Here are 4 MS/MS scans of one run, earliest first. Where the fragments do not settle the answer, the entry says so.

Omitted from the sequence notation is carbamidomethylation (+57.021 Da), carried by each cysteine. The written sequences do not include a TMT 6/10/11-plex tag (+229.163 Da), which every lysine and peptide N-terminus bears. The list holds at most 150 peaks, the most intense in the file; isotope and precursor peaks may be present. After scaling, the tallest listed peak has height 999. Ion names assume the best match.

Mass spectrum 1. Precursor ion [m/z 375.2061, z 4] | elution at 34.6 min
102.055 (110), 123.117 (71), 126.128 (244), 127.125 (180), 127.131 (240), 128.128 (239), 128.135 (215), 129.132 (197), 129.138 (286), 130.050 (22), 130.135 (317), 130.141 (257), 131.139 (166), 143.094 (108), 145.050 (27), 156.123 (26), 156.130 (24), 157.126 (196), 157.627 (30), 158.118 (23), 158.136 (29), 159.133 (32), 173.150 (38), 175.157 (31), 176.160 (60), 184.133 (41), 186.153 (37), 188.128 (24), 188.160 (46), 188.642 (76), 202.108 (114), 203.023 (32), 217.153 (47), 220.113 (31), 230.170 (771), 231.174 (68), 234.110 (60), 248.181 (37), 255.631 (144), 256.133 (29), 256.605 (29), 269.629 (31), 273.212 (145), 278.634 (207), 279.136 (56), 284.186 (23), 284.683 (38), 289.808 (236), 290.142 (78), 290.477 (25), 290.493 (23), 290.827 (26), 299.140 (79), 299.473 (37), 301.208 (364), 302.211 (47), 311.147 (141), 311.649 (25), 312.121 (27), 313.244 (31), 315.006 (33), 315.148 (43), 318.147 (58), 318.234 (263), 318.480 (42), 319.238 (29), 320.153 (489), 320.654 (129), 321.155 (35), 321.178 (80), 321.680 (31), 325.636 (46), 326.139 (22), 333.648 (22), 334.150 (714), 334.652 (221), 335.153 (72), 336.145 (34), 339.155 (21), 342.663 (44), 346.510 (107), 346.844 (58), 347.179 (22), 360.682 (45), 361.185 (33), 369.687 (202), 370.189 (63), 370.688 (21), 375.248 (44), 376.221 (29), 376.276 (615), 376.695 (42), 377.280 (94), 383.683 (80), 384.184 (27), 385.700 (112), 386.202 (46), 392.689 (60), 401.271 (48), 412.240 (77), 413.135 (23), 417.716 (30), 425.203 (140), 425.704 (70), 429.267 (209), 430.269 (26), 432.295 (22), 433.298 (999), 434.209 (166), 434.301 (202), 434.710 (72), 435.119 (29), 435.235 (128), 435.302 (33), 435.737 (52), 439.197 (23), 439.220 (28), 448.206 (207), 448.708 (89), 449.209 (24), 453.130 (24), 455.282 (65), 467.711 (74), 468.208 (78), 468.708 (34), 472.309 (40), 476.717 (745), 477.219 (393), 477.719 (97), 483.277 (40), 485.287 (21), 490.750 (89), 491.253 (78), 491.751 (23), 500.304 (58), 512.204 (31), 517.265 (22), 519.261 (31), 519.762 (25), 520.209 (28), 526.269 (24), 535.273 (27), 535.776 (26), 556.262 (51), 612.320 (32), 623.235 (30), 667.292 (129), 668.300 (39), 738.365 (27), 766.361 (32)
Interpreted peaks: Imm-E 102.055, reporter ion 126.128, reporter ion 127.125, reporter ion 127.131, reporter ion 128.128, reporter ion 128.135, reporter ion 129.132, reporter ion 129.138, reporter ion 130.135, reporter ion 130.141, reporter ion 131.139, y1(2+) 188.642, y2(2+) 217.153, whole tag 230.170, whole tag iso1 231.174, a1 273.212, b1 301.208, b1 iso1 302.211, a2 401.271, b2-NH3 412.240, b2 429.267, b2 iso1 430.269, y2 433.298, y2 iso1 434.301, int(E[Cation:Ca]VEG) 453.130, a3 472.309, b3-NH3 483.277, y7-H2O(2+) 490.750, y7-H2O(2+) iso1 491.253, y7-H2O(2+) iso2 491.751, b3 500.304, y8-H2O(2+) 526.269, y8(2+) 535.273, y8(2+) iso1 535.776, b4 667.292, b4 iso1 668.300, a5 738.365, b5 766.361
Interpretation: AQAEVEGLGK with a calcium ion in place of two protons (+37.947 Da) (unlocalised) (90%)

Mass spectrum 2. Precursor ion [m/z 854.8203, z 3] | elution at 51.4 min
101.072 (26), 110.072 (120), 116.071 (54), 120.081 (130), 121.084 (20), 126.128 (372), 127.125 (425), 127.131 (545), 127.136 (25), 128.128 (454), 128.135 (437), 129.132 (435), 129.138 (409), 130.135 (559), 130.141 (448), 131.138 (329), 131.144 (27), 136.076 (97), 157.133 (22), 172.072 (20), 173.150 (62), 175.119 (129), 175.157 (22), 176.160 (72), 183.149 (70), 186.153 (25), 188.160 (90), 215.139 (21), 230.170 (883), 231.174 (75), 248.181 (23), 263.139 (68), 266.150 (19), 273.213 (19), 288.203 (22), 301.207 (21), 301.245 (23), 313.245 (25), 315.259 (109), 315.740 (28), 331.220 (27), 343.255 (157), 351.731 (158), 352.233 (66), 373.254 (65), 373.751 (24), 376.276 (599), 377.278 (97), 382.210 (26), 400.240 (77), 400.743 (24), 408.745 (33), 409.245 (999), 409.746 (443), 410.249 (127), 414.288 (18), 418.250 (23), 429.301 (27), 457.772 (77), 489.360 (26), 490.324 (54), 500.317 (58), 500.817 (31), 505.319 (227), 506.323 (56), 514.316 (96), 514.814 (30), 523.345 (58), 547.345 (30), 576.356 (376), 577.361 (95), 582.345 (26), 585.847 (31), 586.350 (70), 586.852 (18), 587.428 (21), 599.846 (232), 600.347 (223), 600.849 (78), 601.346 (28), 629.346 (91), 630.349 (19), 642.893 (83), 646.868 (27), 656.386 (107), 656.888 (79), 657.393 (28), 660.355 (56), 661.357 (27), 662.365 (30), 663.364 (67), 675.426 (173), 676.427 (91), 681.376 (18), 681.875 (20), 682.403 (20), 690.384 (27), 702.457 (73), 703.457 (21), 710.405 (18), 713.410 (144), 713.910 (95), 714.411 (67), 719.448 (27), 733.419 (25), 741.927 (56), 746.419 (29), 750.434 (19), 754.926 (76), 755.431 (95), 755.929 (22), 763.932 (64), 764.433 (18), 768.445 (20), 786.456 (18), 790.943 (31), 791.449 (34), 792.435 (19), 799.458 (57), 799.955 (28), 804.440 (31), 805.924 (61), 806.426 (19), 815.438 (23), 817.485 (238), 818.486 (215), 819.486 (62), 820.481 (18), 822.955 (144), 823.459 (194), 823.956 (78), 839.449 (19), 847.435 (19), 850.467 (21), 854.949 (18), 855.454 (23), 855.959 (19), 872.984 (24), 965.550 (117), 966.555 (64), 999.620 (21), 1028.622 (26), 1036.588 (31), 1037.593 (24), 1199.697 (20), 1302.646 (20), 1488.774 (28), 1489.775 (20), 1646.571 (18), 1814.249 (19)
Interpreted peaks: Imm-F 120.081, Imm-F iso1 121.084, reporter ion 126.128, reporter ion 127.125, reporter ion 127.131, reporter ion 127.136, reporter ion 128.128, reporter ion 128.135, reporter ion 129.132, reporter ion 129.138, reporter ion 130.135, reporter ion 130.141, reporter ion 131.138, reporter ion 131.144, int(GN) 172.072, whole tag 230.170, whole tag iso1 231.174, b2(2+) 351.731, b2(2+) iso1 352.233, y1 376.276, y1 iso1 377.278, int(PIGN) 382.210, b3-H2O(2+) 400.240, b3-H2O(2+) iso1 400.743, b3(2+) 409.245, b3(2+) iso1 409.746, b3(2+) iso2 410.249, b4(2+) 457.772, y2 505.319, y2 iso1 506.323, b5(2+) 514.316, b5(2+) iso1 514.814, y3 576.356, y3 iso1 577.361, b1 587.428, b7(2+) 599.846, b7(2+) iso1 600.347, b7(2+) iso2 600.849, b7(2+) iso3 601.346, b8(2+) 656.386, b8(2+) iso1 656.888, b8(2+) iso2 657.393, y4 675.426, y4 iso1 676.427, b2 702.457, b2 iso1 703.457, b9(2+) 713.410, b9(2+) iso1 713.910, b9(2+) iso2 714.411, b10-H2O(2+) 754.926, b10-H2O(2+) iso1 755.431, b10-H2O(2+) iso2 755.929, b10(2+) 763.932, b10(2+) iso1 764.433, b11-NH3(2+) 790.943, b11-NH3(2+) iso1 791.449, b11(2+) 799.458, b11(2+) iso1 799.955, b3 817.485, b3 iso1 818.486, b3 iso2 819.486, b12(2+) 872.984, y6 965.550, y6 iso1 966.555, y7 1036.588, y7 iso1 1037.593
Interpretation: KDDPIGNLNTAFE[Methyl]VAEK (85%)
Calculated monoisotopic mass: 2561.4310 Da; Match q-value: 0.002; Order not fixed by the main ion series: G6-N7

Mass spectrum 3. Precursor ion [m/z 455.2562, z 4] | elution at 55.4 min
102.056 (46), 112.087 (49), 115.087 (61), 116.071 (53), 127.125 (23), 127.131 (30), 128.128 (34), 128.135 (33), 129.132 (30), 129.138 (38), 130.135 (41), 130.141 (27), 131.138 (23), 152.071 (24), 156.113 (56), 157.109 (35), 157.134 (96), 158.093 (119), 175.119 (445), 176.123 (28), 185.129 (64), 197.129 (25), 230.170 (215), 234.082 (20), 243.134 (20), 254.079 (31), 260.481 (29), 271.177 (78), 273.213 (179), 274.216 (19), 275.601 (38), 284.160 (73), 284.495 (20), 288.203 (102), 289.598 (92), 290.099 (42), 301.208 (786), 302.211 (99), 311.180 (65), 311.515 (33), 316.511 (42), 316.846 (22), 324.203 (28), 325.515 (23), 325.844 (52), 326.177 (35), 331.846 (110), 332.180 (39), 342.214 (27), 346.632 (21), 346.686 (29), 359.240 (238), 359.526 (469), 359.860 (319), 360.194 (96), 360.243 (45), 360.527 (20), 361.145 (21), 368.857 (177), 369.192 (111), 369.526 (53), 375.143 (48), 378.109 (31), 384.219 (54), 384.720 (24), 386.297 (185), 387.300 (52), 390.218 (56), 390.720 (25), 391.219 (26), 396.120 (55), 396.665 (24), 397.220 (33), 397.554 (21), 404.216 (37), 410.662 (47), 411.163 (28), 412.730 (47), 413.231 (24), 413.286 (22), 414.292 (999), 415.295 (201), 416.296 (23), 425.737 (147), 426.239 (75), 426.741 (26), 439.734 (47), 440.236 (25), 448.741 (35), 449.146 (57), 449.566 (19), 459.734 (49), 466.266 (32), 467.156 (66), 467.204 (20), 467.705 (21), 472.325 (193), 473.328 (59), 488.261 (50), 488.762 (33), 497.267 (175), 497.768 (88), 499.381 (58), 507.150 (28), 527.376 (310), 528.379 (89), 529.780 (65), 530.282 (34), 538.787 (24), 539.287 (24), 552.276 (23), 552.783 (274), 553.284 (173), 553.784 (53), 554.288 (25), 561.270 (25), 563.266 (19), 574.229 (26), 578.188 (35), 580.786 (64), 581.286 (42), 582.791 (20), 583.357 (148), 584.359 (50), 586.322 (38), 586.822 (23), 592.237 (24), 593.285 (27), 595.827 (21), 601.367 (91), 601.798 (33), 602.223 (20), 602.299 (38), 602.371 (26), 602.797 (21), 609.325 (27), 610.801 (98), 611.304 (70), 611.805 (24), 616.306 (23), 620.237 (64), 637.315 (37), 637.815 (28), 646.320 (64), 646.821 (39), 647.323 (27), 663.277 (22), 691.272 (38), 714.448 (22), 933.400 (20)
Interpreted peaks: Imm-E 102.056, Imm-R-NH3 112.087, reporter ion 127.125, reporter ion 127.131, reporter ion 128.128, reporter ion 128.135, reporter ion 129.132, reporter ion 129.138, reporter ion 130.135, reporter ion 130.141, reporter ion 131.138, y1-H2O 157.109, int(IA-CO) 157.134, y1-NH3 158.093, y1 175.119, y1 iso1 176.123, int(IA) 185.129, whole tag 230.170, int(IE) 243.134, y2-NH3 271.177, a1 273.213, a1 iso1 274.216, y2 288.203, b1 301.208, b1 iso1 302.211, y3-NH3 342.214, y3 359.240, a2 386.297, a2 iso1 387.300, b2 414.292, b2 iso1 415.295, b2 iso2 416.296, y4 472.325, y4 iso1 473.328, a3 499.381, b3 527.376, b3 iso1 528.379, y5-H2O 583.357, y5-H2O iso1 584.359, y5 601.367, y12-H2O(2+) 601.798, y12-H2O(2+) iso1 602.299, y12-H2O(2+) iso2 602.797, y12(2+) 610.801, y12(2+) iso1 611.304, y12(2+) iso2 611.805, y13-H2O(2+) 637.315, y13-H2O(2+) iso1 637.815, y13(2+) 646.320, y13(2+) iso1 646.821, y13(2+) iso2 647.323, y6 714.448
Interpretation: ALIAGGGAPEIELALR, carrying a calcium ion in place of two protons (+37.947 Da) at an undetermined site (90%)

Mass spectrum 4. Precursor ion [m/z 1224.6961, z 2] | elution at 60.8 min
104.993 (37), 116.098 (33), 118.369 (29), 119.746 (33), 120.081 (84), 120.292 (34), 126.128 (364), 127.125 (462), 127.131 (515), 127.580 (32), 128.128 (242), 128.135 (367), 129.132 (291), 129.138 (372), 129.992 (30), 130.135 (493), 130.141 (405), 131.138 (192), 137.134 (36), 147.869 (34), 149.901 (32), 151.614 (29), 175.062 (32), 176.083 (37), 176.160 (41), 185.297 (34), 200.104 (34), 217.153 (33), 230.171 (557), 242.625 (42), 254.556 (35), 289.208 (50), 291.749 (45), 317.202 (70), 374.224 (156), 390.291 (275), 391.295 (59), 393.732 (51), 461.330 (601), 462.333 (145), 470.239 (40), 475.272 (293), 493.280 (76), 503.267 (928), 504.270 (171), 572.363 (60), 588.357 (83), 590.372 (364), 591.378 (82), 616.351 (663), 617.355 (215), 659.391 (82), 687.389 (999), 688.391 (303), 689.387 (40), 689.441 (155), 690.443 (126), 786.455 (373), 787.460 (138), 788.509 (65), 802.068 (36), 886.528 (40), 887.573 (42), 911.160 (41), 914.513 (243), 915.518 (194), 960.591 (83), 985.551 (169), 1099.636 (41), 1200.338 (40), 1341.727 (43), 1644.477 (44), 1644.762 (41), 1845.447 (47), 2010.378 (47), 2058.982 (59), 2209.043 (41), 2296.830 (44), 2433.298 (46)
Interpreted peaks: nothing assigned
Interpretation: not identified

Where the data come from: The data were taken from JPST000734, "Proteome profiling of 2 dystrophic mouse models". Taxon: Mus musculus. Muscle cryosections lysed in SDS, filter-aided digestion with trypsin, TMT10plex labelling, IPG-IEF pH 3.7-4.9 peptide fractionation; nanoLC C18 with DMSO/formic acid gradient, Q Exactive data-dependent top-5 HCD. Sample details: strain: C57BL/6 background; material: tibialis anterior muscle; health: mixed: healthy and Duchenne muscular dystrophy models; time: 80 weeks of age; multiplexed genotypes: wild type, mdx, mdx52 (3 mice each); fraction: IEF fraction 54. Protease for the digest: trypsin. The mass spectrometer used was Q Exactive, with HCD as the fragmentation method.